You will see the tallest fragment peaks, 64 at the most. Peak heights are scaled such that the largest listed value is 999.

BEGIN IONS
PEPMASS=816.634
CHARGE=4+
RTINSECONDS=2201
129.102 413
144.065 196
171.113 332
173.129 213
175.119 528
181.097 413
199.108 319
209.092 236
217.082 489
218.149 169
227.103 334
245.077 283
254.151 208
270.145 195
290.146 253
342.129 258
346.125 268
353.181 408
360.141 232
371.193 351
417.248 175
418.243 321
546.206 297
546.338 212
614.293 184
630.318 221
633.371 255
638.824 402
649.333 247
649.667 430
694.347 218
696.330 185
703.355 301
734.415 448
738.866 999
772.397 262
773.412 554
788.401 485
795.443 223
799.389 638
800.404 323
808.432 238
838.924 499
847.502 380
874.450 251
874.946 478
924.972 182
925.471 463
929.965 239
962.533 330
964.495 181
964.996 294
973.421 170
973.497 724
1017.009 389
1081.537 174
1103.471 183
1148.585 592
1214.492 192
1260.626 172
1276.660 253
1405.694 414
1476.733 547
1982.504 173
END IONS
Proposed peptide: [+42.0106]-TTDEGAKNNEESPTATVAEQGEDITSKKDR
Certainty: near certain
Bonds covered: 23 of 29
Source protein: Peptidyl-prolyl cis-trans isomerase FKBP5 (FKBP5, Q13451)
Residues: 2-31
Taxon: Homo sapiens
Residues whose order the peaks leave open: T2-D3, E4-G5, A6-N9, G21-E22
Explained peaks:
144.065 b(1)
171.113 internal VA
175.119 y(1)
181.097 internal PT-H2O
199.108 internal PT
217.082 internal TD
227.103 b(2)-H2O
245.077 internal DE
270.145 internal PTA
290.146 y(2)
342.129 b(3)-H2O
346.125 internal TDE
360.141 b(3)
371.193 internal PTAT
418.243 y(3)
546.206 b(5)
546.338 y(4)
630.318 y(11)-NH3^2
633.371 y(5)
638.824 y(11)^2
649.333 y(18)^3
649.667 y(18)^3 M+1
694.347 y(12)-H2O^2
703.355 y(12)^2
734.415 y(6)
738.866 y(13)^2
788.401 y(14)^2
838.924 y(15)^2
847.502 y(7)
874.450 y(16)^2
874.946 y(16)^2 M+1
924.972 y(17)^2
962.533 y(8)
964.495 y(18)-H2O^2
964.996 y(18)-NH3^2
973.421 b(9)
973.497 y(18)^2
1017.009 y(19)^2
1081.537 y(20)^2
1148.585 y(10)
1214.492 b(11)-NH3
1276.660 y(11)
1405.694 y(12)
1476.733 y(13)

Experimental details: This one is from Homo sapiens. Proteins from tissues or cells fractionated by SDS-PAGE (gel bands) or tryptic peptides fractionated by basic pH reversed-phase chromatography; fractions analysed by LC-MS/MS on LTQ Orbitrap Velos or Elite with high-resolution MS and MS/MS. Sample details: clinical group: histologically normal; time: fetal; material: ovary; extract: basic reversed-phase peptide fractionation; method: basic reversed-phase fractionation, LTQ Orbitrap Elite; fraction: 09. The proteins were cleaved with trypsin. The peptide ions were fragmented by HCD.